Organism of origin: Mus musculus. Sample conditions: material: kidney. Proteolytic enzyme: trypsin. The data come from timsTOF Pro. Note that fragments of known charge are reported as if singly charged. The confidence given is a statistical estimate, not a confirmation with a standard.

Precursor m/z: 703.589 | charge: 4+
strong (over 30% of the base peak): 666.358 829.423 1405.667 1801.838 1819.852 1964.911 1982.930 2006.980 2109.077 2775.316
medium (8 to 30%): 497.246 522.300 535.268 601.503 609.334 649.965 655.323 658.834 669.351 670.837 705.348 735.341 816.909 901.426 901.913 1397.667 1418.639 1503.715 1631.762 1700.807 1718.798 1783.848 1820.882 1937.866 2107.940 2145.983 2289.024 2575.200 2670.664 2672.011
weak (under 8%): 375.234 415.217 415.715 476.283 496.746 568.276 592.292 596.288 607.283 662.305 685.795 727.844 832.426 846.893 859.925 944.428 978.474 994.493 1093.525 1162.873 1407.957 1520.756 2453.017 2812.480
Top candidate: HVNIDHLHVGW[Dioxidation]YQSTYYGSFVTR
Probability: 75%
Also possible: anything else [25%]
Annotation:
375.234 y3
415.217 b7^2
496.746 y8^2
522.300 y4
607.283 b15^3
609.334 y5
662.305 b11-NH3^2
666.358 y6
670.837 b11^2
727.844 y12-NH3^2
829.423 b7
901.426 b15-H2O^2
901.913 b15-NH3^2
1093.525 y9
1503.715 b12
1631.762 b13
1700.807 b14-H2O
1718.798 b14
1801.838 b15-H2O
1819.852 b15
1964.911 b16-H2O
1982.930 b16
2145.983 b17
2575.200 y21